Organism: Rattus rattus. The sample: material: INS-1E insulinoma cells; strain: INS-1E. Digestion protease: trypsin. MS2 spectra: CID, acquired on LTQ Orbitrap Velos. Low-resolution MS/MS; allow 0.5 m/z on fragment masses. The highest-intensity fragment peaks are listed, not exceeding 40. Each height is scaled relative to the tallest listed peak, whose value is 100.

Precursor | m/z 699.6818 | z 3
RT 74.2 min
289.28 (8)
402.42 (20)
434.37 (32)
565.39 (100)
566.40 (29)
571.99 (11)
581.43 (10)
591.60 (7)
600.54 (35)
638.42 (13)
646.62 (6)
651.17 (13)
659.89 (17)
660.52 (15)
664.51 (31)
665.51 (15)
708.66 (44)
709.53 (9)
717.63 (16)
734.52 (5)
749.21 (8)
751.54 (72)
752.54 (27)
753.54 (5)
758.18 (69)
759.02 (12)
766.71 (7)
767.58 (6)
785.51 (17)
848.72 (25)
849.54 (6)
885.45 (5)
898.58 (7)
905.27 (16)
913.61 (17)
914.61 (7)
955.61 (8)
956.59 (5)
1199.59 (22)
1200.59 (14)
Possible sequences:
- [+304.2054]-EFGFQNN[+0.9840]GFSVYINR 0.80
- [+304.2054]-EFGFQN[+0.9840]NGFSVYINR 0.15
The fragments leave the site open.
Protein match: Nuclear protein localization protein 4 homolog (Nploc4, Q9ES54)
Observed mass: 2096.024 Da
Explained peaks for the first candidate:
289.28 y2
402.42 y3
434.37 b1
565.39 y4
566.40 y4+i
571.99 b7²⁺
581.43 b2
591.60 b8-H2O²⁺
600.54 b8²⁺
638.42 b3
646.62 y5-H2O
664.51 y5
665.51 y5+i
708.66 b10-H2O²⁺
717.63 b10²⁺
734.52 y6-NH3
751.54 y6
752.54 y6+i
758.18 b11-H2O²⁺
785.51 b4
848.72 b12²⁺
898.58 y7
905.27 b13²⁺
913.61 b5
914.61 b5+i
955.61 y8
956.59 y8+i
1199.59 b8
1200.59 b8+i